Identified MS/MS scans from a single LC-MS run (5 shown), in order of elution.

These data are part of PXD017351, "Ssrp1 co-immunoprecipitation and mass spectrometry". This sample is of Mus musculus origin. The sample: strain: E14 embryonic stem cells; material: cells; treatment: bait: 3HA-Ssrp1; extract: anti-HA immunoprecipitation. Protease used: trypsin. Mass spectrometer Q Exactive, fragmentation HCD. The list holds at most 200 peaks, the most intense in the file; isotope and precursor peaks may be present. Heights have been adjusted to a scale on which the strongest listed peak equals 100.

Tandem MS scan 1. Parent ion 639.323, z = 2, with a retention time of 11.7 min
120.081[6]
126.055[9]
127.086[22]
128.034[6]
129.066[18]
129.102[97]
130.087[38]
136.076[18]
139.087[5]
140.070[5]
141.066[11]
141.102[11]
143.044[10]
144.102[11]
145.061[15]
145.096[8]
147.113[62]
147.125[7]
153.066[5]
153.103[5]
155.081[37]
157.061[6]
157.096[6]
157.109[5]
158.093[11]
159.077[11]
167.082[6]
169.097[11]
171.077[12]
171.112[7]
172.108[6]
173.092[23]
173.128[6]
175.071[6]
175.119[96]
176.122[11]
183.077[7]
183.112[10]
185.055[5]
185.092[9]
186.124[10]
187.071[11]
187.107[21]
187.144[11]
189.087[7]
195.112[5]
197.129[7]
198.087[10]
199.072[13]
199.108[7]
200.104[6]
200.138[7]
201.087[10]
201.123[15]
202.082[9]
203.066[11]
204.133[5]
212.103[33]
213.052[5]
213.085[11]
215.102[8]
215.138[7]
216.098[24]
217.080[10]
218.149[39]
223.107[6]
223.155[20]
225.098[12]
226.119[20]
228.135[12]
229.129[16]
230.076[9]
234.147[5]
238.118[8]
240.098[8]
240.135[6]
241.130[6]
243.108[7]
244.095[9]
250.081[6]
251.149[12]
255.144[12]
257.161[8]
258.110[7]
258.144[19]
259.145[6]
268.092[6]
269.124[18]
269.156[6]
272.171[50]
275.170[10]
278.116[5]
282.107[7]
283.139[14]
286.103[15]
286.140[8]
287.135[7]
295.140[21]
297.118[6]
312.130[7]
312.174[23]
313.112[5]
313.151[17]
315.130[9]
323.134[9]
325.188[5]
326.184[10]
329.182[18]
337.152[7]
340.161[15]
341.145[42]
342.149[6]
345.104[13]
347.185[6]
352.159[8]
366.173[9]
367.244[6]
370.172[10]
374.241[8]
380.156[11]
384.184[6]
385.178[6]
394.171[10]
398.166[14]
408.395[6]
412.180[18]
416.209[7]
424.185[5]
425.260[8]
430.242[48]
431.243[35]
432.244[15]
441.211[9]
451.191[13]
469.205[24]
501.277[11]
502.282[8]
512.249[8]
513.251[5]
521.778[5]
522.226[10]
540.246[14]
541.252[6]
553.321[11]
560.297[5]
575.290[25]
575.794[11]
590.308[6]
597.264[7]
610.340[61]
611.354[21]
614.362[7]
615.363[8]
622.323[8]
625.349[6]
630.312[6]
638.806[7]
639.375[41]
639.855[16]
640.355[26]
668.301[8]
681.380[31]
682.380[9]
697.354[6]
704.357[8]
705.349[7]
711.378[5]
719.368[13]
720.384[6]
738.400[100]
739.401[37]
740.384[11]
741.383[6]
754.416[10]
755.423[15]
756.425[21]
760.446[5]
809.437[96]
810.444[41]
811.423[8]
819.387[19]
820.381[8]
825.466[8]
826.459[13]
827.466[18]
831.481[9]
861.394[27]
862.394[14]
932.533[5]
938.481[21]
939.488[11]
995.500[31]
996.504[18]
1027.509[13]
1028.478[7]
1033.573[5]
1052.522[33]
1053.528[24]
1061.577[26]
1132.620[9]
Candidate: AGPGGEAGAGGALHR, confident
Matched intensity: 36%
Explained peaks: y1+ at 175.119 | y2+ at 312.174 | y3+ at 425.260 | y5+ at 553.321 | y6+ at 610.340 | y7+ at 681.380 | y8+ at 738.400 | y9+ at 809.437 | y10+ at 938.481 | y11+ at 995.500 | y12+ at 1052.522 | y13++ at 575.290 | b2+ at 129.066 | b3+ at 226.119 | b4+ at 283.139 | b5+ at 340.161 | b6+ at 469.205 | b7+ at 540.246 | b8+ at 597.264 | b9+ at 668.301 | y1-H2O+ at 157.109 | y1-NH3+ at 158.093 | b6-H2O+ at 451.191 | b7-H2O+ at 522.226 | a4+ at 255.144 | a6+ at 441.211 | a7+ at 512.249 | precursor-H2O++ at 630.312 | int. AGA at 200.104 | int. GPG at 212.103 | int. GEA-H2O at 240.098 | int. GAGG at 243.108 | int. GGE at 244.095 | int. GEA at 258.110 | int. GPGG at 269.124 | int. GGEA at 315.130 | int. PGGE at 341.145 | int. PGGEA at 412.180 | y1+ M+1 at 176.122 | int. PGGE M+1 at 342.149 | a7+ M+1 at 513.251 | b7+ M+1 at 541.252 | y13++ M+1 at 575.794 | y7+ M+1 at 682.380 | y8+ M+1 at 739.401 | y9+ M+1 at 810.444 | y10+ M+1 at 939.488 | y11+ M+1 at 996.504 | y12+ M+1 at 1053.528

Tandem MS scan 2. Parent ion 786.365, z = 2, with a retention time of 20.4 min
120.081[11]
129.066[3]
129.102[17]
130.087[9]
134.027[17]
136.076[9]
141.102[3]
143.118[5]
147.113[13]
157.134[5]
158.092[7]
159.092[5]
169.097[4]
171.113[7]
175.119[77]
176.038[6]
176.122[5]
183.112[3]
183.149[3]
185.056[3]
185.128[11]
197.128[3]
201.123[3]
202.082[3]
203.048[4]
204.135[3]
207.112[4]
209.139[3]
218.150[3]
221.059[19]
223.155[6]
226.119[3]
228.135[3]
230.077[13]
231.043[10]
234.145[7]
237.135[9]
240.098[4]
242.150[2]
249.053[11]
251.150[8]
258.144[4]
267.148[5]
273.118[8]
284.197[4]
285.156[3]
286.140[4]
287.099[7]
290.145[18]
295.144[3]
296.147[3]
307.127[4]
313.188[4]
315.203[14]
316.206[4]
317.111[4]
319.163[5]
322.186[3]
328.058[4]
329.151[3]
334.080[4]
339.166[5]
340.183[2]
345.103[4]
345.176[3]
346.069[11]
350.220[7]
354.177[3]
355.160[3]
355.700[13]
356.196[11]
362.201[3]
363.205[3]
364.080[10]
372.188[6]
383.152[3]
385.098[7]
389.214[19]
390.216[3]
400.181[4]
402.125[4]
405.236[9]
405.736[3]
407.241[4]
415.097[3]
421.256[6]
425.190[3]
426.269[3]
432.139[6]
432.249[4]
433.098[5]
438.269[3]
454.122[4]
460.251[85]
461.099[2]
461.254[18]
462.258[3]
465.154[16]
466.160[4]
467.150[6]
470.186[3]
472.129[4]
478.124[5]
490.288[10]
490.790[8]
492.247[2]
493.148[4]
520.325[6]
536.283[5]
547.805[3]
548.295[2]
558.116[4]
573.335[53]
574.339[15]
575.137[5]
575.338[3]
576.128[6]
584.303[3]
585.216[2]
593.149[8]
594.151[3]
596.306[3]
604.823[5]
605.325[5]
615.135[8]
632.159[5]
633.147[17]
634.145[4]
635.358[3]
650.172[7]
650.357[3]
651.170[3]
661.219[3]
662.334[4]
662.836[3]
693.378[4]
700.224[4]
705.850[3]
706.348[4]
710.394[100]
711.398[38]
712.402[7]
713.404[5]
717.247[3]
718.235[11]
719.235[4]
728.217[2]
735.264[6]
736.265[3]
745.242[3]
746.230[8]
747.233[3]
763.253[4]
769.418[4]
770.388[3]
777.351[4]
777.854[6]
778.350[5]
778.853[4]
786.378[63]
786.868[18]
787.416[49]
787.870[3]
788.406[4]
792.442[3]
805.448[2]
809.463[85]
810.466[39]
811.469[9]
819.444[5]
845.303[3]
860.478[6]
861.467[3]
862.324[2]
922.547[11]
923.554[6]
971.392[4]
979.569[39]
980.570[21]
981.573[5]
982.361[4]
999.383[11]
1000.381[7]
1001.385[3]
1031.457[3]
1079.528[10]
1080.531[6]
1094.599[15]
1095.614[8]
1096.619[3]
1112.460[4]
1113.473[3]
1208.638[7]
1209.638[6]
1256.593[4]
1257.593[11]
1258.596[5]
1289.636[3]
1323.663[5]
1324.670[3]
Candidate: C[+58.0055]SDNDGIVHIAVDR, probable
From protein: Inner nuclear membrane protein Man1 (Lemd3, Q9WU40)
Explained peaks: y1+ at 175.119 | y2+ at 290.145 | y3+ at 389.214 | y4+ at 460.251 | y5+ at 573.335 | y6+ at 710.394 | y7+ at 809.463 | y7++ at 405.236 | y8+ at 922.547 | y9+ at 979.569 | y9++ at 490.288 | y10+ at 1094.599 | y10++ at 547.805 | y11+ at 1208.638 | y11++ at 604.823 | y12+ at 1323.663 | y12++ at 662.334 | y13++ at 705.850 | b2+ at 249.053 | b3+ at 364.080 | b4+ at 478.124 | b5+ at 593.149 | b6+ at 650.172 | b7+ at 763.253 | b8+ at 862.324 | b9+ at 999.383 | b10+ at 1112.460 | y1-NH3+ at 158.092 | y2-NH3+ at 273.118 | y3-NH3+ at 372.188 | y7-NH3+ at 792.442 | y11-NH3++ at 596.306 | b2-H2O+ at 231.043 | b3-H2O+ at 346.069 | b4-NH3+ at 461.099 | b5-H2O+ at 575.137 | b5-NH3+ at 576.128 | b6-H2O+ at 632.159 | b6-NH3+ at 633.147 | b7-H2O+ at 745.242 | b7-NH3+ at 746.230 | b8-NH3+ at 845.303 | b9-NH3+ at 982.361 | a1+ at 134.027 | a2+ at 221.059 | a7+ at 735.264 | a9+ at 971.392 | precursor-H2O++ at 777.351 | int. GI-CO at 143.118 | int. IA-CO at 157.134 | int. GI at 171.113 | int. IA at 185.128 | int. DN-CO at 202.082 | int. VH-CO at 209.139 | int. HI-CO at 223.155 | int. DN at 230.077 | int. VH at 237.135 | int. HI at 251.150 | int. IAV at 284.197 | int. DGI at 286.140 | int. NDG at 287.099 | int. SDN at 317.111 | int. HIA at 322.186 | int. DND at 345.103 | int. IVH at 350.220 | int. NDGI at 400.181 | int. DNDG at 402.125 | int. GIVH at 407.241 | int. VHIA at 421.256 | int. SDND at 432.139 | y1+ M+1 at 176.122 | y3+ M+1 at 390.216 | y7++ M+1 at 405.736 | y4+ M+1 at 461.254 | y4+ M+2 at 462.258 | y9++ M+1 at 490.790 | y5+ M+1 at 574.339 | y5+ M+2 at 575.338 | b5+ M+1 at 594.151 | y11++ M+1 at 605.325 | b6+ M+1 at 651.170 | y12++ M+1 at 662.836 | y13++ M+1 at 706.348 | y6+ M+1 at 711.398 | y6+ M+2 at 712.402 | y6+ M+3 at 713.404 | a7+ M+1 at 736.265 | b7-NH3+ M+1 at 747.233 | precursor-H2O++ M+1 at 777.854 | precursor-H2O++ M+2 at 778.350 | precursor-H2O++ M+3 at 778.853 | y7+ M+1 at 810.466 | y7+ M+2 at 811.469 | y8+ M+1 at 923.554 | y9+ M+1 at 980.570 | y9+ M+2 at 981.573 | b9+ M+1 at 1000.381 | b9+ M+2 at 1001.385 | b10+ M+1 at 1113.473 | y11+ M+1 at 1209.638 | y12+ M+1 at 1324.670

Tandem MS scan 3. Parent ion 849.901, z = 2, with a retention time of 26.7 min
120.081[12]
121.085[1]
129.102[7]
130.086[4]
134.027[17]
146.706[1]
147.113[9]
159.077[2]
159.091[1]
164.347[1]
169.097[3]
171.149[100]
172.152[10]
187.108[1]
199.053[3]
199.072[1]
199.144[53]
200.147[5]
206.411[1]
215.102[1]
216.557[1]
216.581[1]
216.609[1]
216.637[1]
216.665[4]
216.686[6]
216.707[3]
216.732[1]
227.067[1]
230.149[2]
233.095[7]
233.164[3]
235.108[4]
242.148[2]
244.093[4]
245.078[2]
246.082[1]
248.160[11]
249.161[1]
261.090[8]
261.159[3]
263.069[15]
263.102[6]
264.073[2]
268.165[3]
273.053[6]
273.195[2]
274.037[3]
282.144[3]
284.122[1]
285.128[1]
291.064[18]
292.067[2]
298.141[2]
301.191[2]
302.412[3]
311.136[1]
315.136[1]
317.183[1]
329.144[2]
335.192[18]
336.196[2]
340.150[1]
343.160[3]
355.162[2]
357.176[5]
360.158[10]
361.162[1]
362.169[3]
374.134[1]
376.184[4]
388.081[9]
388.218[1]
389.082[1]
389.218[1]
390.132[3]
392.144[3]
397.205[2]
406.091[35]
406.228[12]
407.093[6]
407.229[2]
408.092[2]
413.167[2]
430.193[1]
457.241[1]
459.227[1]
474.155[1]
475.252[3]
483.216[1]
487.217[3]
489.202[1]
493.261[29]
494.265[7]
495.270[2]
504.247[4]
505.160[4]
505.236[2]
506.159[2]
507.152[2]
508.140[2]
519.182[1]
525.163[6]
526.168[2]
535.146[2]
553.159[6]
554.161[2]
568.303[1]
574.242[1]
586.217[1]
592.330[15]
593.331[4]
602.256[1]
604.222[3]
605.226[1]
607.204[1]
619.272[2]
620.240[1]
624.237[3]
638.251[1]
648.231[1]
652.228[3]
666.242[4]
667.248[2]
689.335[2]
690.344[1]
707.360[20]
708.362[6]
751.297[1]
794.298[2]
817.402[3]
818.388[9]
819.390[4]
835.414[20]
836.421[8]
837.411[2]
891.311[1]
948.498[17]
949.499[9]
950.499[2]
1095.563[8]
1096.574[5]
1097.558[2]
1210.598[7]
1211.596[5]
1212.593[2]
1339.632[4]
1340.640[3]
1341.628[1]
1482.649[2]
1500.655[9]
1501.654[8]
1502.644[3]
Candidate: VVC[+58.0055]EDFLQDVSASTK, probable
From protein: Poly [ADP-ribose] polymerase (Parp1, Q921K2)
Explained peaks: y1+ at 147.113 | y2+ at 248.160 | y3+ at 335.192 | y4+ at 406.228 | y5+ at 493.261 | y6+ at 592.330 | y7+ at 707.360 | y8+ at 835.414 | y9+ at 948.498 | y10+ at 1095.563 | y11+ at 1210.598 | y12+ at 1339.632 | y13+ at 1500.655 | b2+ at 199.144 | b3+ at 360.158 | b4+ at 489.202 | b5+ at 604.222 | b6+ at 751.297 | y1-H2O+ at 129.102 | y1-NH3+ at 130.086 | y2-H2O+ at 230.149 | y3-H2O+ at 317.183 | y4-H2O+ at 388.218 | y5-H2O+ at 475.252 | y8-H2O+ at 817.402 | y8-NH3+ at 818.388 | y13-H2O+ at 1482.649 | b5-H2O+ at 586.217 | a2+ at 171.149 | int. SA at 159.077 | int. VS-H2O at 169.097 | int. VS at 187.108 | int. DV at 215.102 | int. ED-H2O at 227.067 | int. VC[+58.0055]-CO at 233.095 | int. FL-CO at 233.164 | int. DF-CO at 235.108 | int. LQ at 242.148 | int. QD at 244.093 | int. ED at 245.078 | int. VC[+58.0055] at 261.090 | int. FL at 261.159 | int. C[+58.0055]E-CO at 263.069 | int. DF at 263.102 | int. C[+58.0055]E-H2O at 273.053 | int. C[+58.0055]E at 291.064 | int. QDV at 343.160 | int. LQD at 357.176 | int. EDF-H2O at 374.134 | int. DFL at 376.184 | int. C[+58.0055]ED-H2O at 388.081 | int. FLQ at 389.218 | int. VC[+58.0055]E at 390.132 | int. EDF at 392.144 | int. C[+58.0055]ED at 406.091 | int. QDVS at 430.193 | int. DFLQ at 504.247 | int. VC[+58.0055]ED at 505.160 | int. C[+58.0055]EDF at 553.159 | imm. F at 120.081 | imm. F M+1 at 121.085 | a2+ M+1 at 172.152 | b2+ M+1 at 200.147 | y2+ M+1 at 249.161 | int. C[+58.0055]E-CO M+1 at 264.073 | int. C[+58.0055]E M+1 at 292.067 | y3+ M+1 at 336.196 | b3+ M+1 at 361.162 | int. C[+58.0055]ED-H2O M+1 at 389.082 | int. C[+58.0055]ED M+1 at 407.093 | y4+ M+1 at 407.229 | y5+ M+1 at 494.265 | y5+ M+2 at 495.270 | int. VC[+58.0055]ED M+1 at 506.159 | int. C[+58.0055]EDF M+1 at 554.161 | y6+ M+1 at 593.331 | b5+ M+1 at 605.226 | y7+ M+1 at 708.362 | y8-NH3+ M+1 at 819.390 | y8+ M+1 at 836.421 | y9+ M+1 at 949.499 | y9+ M+2 at 950.499 | y10+ M+1 at 1096.574 | y11+ M+1 at 1211.596 | y11+ M+2 at 1212.593 | y12+ M+1 at 1340.640 | y13+ M+1 at 1501.654 | y13+ M+2 at 1502.644

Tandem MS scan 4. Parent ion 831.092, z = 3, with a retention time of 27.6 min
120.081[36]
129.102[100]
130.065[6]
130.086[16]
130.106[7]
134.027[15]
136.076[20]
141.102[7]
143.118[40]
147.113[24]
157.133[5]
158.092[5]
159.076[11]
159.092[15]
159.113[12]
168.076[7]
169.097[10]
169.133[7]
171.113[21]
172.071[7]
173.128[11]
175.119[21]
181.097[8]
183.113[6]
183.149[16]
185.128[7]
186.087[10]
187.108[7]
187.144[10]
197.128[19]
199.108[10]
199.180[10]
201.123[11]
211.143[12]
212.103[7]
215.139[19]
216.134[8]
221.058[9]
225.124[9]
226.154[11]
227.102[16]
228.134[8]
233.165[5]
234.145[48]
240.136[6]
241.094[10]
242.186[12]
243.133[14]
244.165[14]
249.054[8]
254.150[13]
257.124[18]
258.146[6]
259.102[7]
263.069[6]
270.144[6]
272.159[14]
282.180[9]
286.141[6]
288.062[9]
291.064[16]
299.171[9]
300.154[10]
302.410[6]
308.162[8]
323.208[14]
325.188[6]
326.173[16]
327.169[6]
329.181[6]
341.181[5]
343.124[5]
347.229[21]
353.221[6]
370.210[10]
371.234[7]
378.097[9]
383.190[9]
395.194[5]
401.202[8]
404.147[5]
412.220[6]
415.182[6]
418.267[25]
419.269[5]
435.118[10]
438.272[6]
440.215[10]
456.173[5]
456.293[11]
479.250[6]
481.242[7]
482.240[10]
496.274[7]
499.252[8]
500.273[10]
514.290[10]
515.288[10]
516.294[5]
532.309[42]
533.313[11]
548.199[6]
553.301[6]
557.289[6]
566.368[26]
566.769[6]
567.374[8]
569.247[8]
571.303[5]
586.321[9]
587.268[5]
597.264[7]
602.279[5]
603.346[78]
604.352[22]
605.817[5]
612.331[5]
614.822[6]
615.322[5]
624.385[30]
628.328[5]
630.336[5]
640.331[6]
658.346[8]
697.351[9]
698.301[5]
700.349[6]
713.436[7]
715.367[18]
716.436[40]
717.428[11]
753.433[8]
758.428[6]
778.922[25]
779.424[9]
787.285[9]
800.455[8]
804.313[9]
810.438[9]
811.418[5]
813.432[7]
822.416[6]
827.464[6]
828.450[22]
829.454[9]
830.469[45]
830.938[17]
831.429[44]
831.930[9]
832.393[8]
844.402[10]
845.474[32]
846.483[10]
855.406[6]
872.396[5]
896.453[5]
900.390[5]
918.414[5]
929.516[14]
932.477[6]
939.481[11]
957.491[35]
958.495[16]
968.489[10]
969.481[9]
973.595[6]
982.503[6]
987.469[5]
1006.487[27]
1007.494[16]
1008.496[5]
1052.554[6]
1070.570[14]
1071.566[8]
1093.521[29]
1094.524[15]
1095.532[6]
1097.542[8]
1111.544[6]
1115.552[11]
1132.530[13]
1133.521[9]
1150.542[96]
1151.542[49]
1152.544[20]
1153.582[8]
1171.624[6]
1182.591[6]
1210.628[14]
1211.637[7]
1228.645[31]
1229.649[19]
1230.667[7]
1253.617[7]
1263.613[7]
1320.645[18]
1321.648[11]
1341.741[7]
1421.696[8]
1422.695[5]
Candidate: IKEEGTGIELTGIGSC[+58.0055]EIANALSK, probable
From protein: Pregnancy zone protein (Pzp, Q61838)
Explained peaks: y1+ at 147.113 | y2+ at 234.145 | y3+ at 347.229 | y4+ at 418.267 | y5+ at 532.309 | y6+ at 603.346 | y7+ at 716.436 | y8+ at 845.474 | y9+ at 1006.487 | y10+ at 1093.521 | y11+ at 1150.542 | y12+ at 1263.613 | y13+ at 1320.645 | y14+ at 1421.696 | b2+ at 242.186 | b3+ at 371.234 | b4+ at 500.273 | b5+ at 557.289 | b6+ at 658.346 | b7+ at 715.367 | b8+ at 828.450 | b9+ at 957.491 | b9++ at 479.250 | b10+ at 1070.570 | b11+ at 1171.624 | b11++ at 586.321 | b12+ at 1228.645 | b12++ at 614.822 | b13+ at 1341.741 | y1-H2O+ at 129.102 | y1-NH3+ at 130.086 | y2-H2O+ at 216.134 | y4-NH3++ at 201.123 | y5-NH3+ at 515.288 | y5-NH3++ at 258.146 | y8-H2O+ at 827.464 | y11-H2O+ at 1132.530 | y11-H2O++ at 566.769 | b3-H2O+ at 353.221 | b5-H2O++ at 270.144 | b6-H2O+ at 640.331 | b7-H2O+ at 697.351 | b8-H2O+ at 810.438 | b8-NH3+ at 811.418 | b9-H2O+ at 939.481 | b10-H2O+ at 1052.554 | b12-H2O+ at 1210.628 | b12-H2O++ at 605.817 | a8+ at 800.455 | int. GI-CO at 143.118 | int. IA-CO at 157.133 | int. AN-CO at 158.092 | int. GT at 159.076 | int. GI at 171.113 | int. IA at 185.128 | int. AN at 186.087 | int. LT-CO at 187.144 | int. LT-H2O at 197.128 | int. LT at 215.139 | int. SC[+58.0055]-CO at 221.058 | int. IE-H2O at 225.124 | int. GIG at 228.134 | int. IE at 243.133 | int. SC[+58.0055] at 249.054 | int. TGI-H2O at 254.150 | int. ANA at 257.124 | int. C[+58.0055]E-CO at 263.069 | int. TGI at 272.159 | int. C[+58.0055]E at 291.064 | int. IAN at 299.171 | int. GIE at 300.154 | int. GTGI at 329.181 | int. IANA at 370.210 | int. SC[+58.0055]E at 378.097 | int. TGIE at 401.202 | int. C[+58.0055]EI at 404.147 | int. GSC[+58.0055]E at 435.118 | y1-H2O+ M+1 at 130.106 | y4+ M+1 at 419.269 | y5-NH3+ M+1 at 516.294 | y5+ M+1 at 533.313 | y6+ M+1 at 604.352 | b12++ M+1 at 615.322 | b8+ M+1 at 829.454 | y8+ M+1 at 846.483 | b9+ M+1 at 958.495 | y9+ M+1 at 1007.494 | y9+ M+2 at 1008.496 | b10+ M+1 at 1071.566 | y10+ M+1 at 1094.524 | y10+ M+2 at 1095.532 | y11+ M+1 at 1151.542 | y11+ M+2 at 1152.544 | b12-H2O+ M+1 at 1211.637 | b12+ M+1 at 1229.649 | y13+ M+1 at 1321.648 | y14+ M+1 at 1422.695

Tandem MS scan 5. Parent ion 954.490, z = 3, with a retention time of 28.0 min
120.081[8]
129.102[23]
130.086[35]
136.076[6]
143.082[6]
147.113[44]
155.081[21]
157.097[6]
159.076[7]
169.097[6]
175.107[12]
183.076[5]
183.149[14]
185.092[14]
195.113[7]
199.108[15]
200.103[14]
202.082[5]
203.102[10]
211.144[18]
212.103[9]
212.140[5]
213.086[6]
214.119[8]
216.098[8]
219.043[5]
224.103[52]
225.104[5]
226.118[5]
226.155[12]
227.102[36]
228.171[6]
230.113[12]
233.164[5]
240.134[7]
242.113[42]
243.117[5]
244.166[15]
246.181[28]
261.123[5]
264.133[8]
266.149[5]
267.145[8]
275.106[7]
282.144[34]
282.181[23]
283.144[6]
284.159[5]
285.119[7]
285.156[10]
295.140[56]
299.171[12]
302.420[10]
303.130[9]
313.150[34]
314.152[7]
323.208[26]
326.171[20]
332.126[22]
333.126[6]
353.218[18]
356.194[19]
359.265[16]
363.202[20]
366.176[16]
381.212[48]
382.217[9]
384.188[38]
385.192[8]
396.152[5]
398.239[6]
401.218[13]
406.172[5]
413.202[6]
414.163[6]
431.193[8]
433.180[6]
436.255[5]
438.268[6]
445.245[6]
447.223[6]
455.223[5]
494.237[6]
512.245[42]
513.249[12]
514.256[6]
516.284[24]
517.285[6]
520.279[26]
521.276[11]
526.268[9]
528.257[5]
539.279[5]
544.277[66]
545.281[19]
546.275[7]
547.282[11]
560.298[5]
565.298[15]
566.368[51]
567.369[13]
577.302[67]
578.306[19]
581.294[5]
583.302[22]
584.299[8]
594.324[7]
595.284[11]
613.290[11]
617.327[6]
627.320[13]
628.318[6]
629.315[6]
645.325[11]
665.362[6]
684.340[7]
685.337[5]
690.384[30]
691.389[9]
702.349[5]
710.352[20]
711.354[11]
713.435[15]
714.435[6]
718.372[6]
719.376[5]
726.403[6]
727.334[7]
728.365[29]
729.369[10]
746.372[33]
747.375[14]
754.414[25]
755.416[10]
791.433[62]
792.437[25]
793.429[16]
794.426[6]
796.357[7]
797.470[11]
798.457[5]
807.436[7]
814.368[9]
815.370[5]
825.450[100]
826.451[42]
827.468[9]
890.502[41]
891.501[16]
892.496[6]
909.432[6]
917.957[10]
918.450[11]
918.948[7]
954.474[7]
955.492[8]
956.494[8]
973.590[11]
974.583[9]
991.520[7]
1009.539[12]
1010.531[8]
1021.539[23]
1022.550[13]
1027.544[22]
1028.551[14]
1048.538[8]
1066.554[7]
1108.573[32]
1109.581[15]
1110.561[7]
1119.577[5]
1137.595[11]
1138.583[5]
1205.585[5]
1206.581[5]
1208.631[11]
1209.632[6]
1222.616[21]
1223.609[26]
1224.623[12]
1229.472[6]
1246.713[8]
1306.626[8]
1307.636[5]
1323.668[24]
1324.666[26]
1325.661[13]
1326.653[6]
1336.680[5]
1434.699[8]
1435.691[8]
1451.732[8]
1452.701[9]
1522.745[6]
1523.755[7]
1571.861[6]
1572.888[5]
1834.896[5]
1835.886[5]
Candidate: TTPPSVYPLAPGSAAQTNSMVTLGC[+58.0055]LVK, probable
Explained peaks: y1+ at 147.113 | y2+ at 246.181 | y3+ at 359.265 | y4+ at 520.279 | y5+ at 577.302 | y6+ at 690.384 | y7+ at 791.433 | y8+ at 890.502 | y9+ at 1021.539 | y10+ at 1108.573 | y11+ at 1222.616 | y12+ at 1323.668 | y13+ at 1451.732 | y18+ at 1834.896 | y18++ at 917.957 | b2+ at 203.102 | b7+ at 746.372 | b10+ at 1027.544 | y1-H2O+ at 129.102 | y1-NH3+ at 130.086 | y2-H2O+ at 228.171 | y10-NH3++ at 546.275 | y11-NH3+ at 1205.585 | y12-NH3+ at 1306.626 | y13-NH3+ at 1434.699 | b2-H2O+ at 185.092 | b3-H2O+ at 282.144 | b6-H2O+ at 565.298 | b7-H2O+ at 728.365 | b10-H2O+ at 1009.539 | a2+ at 175.107 | a7+ at 718.372 | int. SAA-H2O at 212.103 | int. GSA at 216.098 | int. PGS-H2O at 224.103 | int. APG at 226.118 | int. SAA at 230.113 | int. PGS at 242.113 | int. PSV-H2O at 266.149 | int. PLA at 282.181 | int. PSV at 284.159 | int. TNS-H2O at 285.119 | int. TNS at 303.130 | int. APGS at 313.150 | int. LGC[+58.0055] at 332.126 | int. PPSV at 381.212 | int. PGSAA at 384.188 | int. GC[+58.0055]LV at 431.193 | int. PLAPG at 436.255 | int. YPLA at 445.245 | int. PSVY at 447.223 | int. PGSAAQ at 512.245 | int. PPSVY at 544.277 | imm. Y at 136.076 | int. PGS-H2O M+1 at 225.104 | int. PGS M+1 at 243.117 | int. APGS M+1 at 314.152 | int. PPSV M+1 at 382.217 | int. PGSAA M+1 at 385.192 | int. PGSAAQ M+1 at 513.249 | int. PGSAAQ M+2 at 514.256 | int. PPSVY M+1 at 545.281 | y5+ M+1 at 578.306 | y6+ M+1 at 691.389 | a7+ M+1 at 719.376 | b7-H2O+ M+1 at 729.369 | b7+ M+1 at 747.375 | y7+ M+1 at 792.437 | y8+ M+1 at 891.501 | y18++ M+1 at 918.450 | y18++ M+2 at 918.948 | y9+ M+1 at 1022.550 | b10+ M+1 at 1028.551 | y10+ M+1 at 1109.581 | y11-NH3+ M+1 at 1206.581 | y11+ M+1 at 1223.609 | y11+ M+2 at 1224.623 | y12-NH3+ M+1 at 1307.636 | y12+ M+1 at 1324.666 | y12+ M+2 at 1325.661 | y12+ M+3 at 1326.653 | y13-NH3+ M+1 at 1435.691 | y18+ M+1 at 1835.886